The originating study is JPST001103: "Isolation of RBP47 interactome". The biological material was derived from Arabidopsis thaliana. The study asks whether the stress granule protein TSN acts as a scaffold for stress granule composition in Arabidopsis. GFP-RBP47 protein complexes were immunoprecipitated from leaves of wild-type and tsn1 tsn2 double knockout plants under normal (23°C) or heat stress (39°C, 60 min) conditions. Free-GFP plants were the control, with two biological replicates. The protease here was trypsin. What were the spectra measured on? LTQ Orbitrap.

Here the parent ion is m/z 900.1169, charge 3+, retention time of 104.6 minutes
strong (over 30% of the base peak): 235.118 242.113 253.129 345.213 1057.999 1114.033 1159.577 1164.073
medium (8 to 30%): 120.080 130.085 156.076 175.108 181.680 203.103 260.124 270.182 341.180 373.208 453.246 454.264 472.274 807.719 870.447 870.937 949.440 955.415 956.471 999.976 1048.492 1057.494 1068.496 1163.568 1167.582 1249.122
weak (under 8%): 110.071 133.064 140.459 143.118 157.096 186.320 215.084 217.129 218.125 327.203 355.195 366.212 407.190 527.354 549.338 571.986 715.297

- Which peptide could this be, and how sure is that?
  TTGIVLDSGDGVSHTVPIYEGFSLPH (99%)

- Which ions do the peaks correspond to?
  110.071	imm. H
120.080	imm. F
156.076	y1
157.096	int GV
175.108	a2
203.103	b2
235.118	y2-H2O
242.113	b3-H2O
253.129	y2
260.124	b3
270.182	int GIV
345.213	a4
355.195	b4-H2O
366.212	y3
373.208	b4
453.246	y4
454.264	b5-H2O
472.274	b5
870.447	y16(2+)
949.440	y8
956.471	y18(2+)
999.976	y19(2+)
1048.492	y20-H2O(2+)
1057.494	y20(2+)
1057.999	y20(2+) iso1
1114.033	y21(2+)
1159.577	y10
1163.568	y22(2+)
1164.073	y22(2+) iso1

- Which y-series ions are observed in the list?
  y1, y2, y3, y4, y8, y10, y16, y18, y19, y20, y21 and y22.

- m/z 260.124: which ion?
  m/z 260.124 is b3: the first 3 residues (TTG), charge 1+.